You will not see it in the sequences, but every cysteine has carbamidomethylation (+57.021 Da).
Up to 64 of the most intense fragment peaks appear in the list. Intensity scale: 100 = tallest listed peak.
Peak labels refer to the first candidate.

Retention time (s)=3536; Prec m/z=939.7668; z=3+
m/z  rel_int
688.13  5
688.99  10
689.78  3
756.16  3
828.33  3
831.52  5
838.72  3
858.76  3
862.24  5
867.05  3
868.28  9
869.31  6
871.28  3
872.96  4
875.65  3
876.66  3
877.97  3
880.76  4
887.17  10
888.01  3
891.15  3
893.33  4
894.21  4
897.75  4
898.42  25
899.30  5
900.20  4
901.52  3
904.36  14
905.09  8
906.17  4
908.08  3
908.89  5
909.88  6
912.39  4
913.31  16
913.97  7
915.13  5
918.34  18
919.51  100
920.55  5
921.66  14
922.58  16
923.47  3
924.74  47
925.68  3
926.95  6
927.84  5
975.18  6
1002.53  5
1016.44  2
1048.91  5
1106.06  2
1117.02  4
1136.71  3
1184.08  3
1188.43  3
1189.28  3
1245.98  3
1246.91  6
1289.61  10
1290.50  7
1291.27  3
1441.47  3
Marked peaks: 867.05 (y16^2), 868.28 (y8), 1289.61 (y24^2)
What it could be:
  THSDSDILTNIEDPSSHVPEFSSSSK via the M+1 peak, probability 35%
  none of these, probability 65%

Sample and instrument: For digestion, trypsin was used. Peptides were fragmented with CID. MS2 resolution: low (0.5 m/z tolerance).